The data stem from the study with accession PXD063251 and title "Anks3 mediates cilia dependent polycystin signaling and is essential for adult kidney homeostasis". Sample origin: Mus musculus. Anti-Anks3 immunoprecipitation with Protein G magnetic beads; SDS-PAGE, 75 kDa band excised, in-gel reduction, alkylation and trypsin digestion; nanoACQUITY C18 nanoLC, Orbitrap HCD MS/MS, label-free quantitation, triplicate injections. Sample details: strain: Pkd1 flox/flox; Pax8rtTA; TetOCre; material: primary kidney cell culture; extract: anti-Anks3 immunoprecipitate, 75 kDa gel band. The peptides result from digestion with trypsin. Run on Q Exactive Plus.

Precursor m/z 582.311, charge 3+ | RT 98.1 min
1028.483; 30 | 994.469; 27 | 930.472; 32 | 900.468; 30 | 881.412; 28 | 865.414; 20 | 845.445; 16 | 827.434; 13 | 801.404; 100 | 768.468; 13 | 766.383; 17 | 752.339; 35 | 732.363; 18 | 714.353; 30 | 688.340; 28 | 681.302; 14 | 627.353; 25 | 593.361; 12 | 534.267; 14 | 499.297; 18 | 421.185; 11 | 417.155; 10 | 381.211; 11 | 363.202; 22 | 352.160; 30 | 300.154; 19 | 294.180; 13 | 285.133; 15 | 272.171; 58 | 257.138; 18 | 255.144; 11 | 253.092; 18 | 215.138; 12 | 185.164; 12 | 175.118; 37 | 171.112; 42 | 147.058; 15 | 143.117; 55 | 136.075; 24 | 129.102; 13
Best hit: DHVPPVSLVC(pam)QNIPR
Match confidence: 90%
Modified residues: propionamide on C10
Calculated monoisotopic mass: 1743.9090 Da
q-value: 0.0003
Protein's organism: Mus musculus
Peak labels: 801.404 y6+, 272.171 y2+, 175.118 y1+, 352.160 b3+, 714.353 b7-H2O+, 900.468 y7+, 627.353 y5+, 732.363 b7+, 253.092 b2+, 499.297 y4+, 845.445 b8+, 827.434 b8-H2O+, 294.180 internal VPP, 593.361 internal PPVSLV, 381.211 internal PPVS, 255.144 y2-NH3+, 417.155 internal C(pam)QN